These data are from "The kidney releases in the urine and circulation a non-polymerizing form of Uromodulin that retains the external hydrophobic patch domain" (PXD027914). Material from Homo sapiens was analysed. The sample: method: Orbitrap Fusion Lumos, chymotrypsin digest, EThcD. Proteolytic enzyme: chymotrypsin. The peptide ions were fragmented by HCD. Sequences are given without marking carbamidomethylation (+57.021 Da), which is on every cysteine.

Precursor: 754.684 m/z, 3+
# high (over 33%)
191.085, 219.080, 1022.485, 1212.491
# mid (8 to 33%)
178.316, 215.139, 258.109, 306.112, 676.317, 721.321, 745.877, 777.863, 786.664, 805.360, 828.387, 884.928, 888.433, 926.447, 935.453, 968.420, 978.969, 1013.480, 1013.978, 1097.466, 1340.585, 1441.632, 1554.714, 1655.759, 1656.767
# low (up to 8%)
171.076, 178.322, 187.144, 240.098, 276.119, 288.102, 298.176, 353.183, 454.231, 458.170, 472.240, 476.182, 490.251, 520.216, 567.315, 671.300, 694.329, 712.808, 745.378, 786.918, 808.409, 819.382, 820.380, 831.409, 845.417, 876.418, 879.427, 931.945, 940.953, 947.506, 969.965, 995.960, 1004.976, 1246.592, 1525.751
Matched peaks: {"internal TL-CO": 187.14, "a2+": 191.09, "internal TL": 215.14, "b2+": 219.08, "internal SST-H2O": 258.11, "internal SST": 276.12, "b3-H2O+": 288.10, "b3+": 306.11, "b5-H2O+": 476.18, "y4+": 520.22, "y5+": 676.32, "y11-NH3++": 712.81, "y11++": 721.32, "y12++": 777.86, "y6+": 805.36, "y13-H2O++": 819.38, "y13++": 828.39, "y14-NH3++": 876.42, "y14++": 884.93, "y15-H2O++": 926.45, "y15++": 935.45, "y7+": 968.42, "y16-H2O++": 969.97, "y16++": 978.97, "y17-H2O++": 1013.48, "y17-NH3++": 1013.98, "y17++": 1022.49, "y8+": 1097.47, "y9+": 1212.49, "y10+": 1340.59, "y11+": 1441.63, "y12+": 1554.71, "y13+": 1655.76, "y13+ iso1": 1656.77}
Call: SMSSTLTLTKDEYERHNSY
Match probability: 0.99
Alternatives: n/a
Mods: none; Formula: C95H148N26O36S; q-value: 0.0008; Residues the ladder does not order: S1-M2, H16-Y19